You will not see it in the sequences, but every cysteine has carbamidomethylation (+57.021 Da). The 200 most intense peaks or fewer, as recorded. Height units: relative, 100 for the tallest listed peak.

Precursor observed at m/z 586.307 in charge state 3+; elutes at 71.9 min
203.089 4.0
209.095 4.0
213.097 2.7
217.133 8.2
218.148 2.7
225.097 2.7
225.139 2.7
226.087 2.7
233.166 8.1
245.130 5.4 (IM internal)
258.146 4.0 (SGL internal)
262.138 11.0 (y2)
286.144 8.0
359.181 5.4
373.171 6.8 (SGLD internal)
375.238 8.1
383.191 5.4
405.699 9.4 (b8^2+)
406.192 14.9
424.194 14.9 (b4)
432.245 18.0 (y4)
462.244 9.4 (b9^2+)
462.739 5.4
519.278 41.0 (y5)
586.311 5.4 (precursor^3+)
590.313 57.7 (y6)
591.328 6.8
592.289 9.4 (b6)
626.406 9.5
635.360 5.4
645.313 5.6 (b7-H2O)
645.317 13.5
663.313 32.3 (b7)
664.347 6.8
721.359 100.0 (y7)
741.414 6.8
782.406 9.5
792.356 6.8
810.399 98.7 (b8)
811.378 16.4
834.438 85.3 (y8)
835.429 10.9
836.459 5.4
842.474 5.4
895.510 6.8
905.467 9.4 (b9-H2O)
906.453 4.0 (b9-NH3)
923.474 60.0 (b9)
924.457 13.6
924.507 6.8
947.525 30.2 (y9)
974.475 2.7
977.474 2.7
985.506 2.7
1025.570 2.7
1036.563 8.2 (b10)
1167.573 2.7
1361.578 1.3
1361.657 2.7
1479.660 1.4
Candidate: GHQTPAAFLIMASGLDK
Reliability: firm, 99%
PTMs: none | Theoretical neutral mass: 1755.8978 Da | Matched intensity: 73%

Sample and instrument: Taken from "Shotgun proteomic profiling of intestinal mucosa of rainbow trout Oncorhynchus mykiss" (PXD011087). Species sampled: Oncorhynchus mykiss. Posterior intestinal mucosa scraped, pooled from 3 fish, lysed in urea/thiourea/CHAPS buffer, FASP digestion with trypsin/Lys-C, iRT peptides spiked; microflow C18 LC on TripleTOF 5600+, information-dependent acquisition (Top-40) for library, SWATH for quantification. Experimental condition: material: posterior intestinal mucosa; treatment: Yersinia ruckeri biotype 1 (CSF007-82) bath exposure; time: 3 days post exposure; extract: FASP tryptic digest. Digestion enzyme: trypsin. Source instrument: TripleTOF 5600.